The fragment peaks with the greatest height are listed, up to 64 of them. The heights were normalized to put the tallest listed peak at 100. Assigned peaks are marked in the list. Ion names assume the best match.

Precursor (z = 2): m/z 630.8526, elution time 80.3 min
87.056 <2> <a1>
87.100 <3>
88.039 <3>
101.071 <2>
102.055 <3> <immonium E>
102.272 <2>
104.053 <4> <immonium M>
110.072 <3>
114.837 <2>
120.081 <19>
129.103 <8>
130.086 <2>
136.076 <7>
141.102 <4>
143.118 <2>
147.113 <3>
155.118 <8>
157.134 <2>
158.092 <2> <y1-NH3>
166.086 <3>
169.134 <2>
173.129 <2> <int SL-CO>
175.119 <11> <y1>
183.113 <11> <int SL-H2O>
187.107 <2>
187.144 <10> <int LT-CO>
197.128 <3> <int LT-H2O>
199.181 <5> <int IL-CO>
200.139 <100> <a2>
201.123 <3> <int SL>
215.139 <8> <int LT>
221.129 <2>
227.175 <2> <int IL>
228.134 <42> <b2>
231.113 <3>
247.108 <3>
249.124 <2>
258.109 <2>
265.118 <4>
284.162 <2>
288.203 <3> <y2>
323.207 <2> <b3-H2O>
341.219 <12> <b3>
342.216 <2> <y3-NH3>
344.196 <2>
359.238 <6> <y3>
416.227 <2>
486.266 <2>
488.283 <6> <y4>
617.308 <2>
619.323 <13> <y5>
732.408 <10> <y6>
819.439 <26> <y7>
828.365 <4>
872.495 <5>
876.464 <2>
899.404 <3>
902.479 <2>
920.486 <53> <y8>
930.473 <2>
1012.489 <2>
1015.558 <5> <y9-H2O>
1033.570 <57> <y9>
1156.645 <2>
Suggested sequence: NILTSLMEAIR
Match probability: 99%
Other possibilities: none
Theoretical neutral mass: 1259.6908 Da
Mass error: -0.1 ppm
Bonds covered: 9 of 10
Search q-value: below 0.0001
Neutral mass: 1259.691 Da

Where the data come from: The sample was taken from Maribacter sp. MAR_2009_72. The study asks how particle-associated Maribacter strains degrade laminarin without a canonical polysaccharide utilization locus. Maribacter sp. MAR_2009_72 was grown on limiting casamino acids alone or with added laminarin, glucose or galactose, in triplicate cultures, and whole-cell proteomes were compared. The sample: strain: MAR_2009_72 (DSM 29384); material: cells; medium: HaHa_100V with 0.3 g/L casamino acids; treatment: galactose; dose: 2 g/L; time: harvest at OD600 0.25. Protein digestion was performed with trypsin. Recorded with HCD fragmentation (instrument: Q Exactive HF).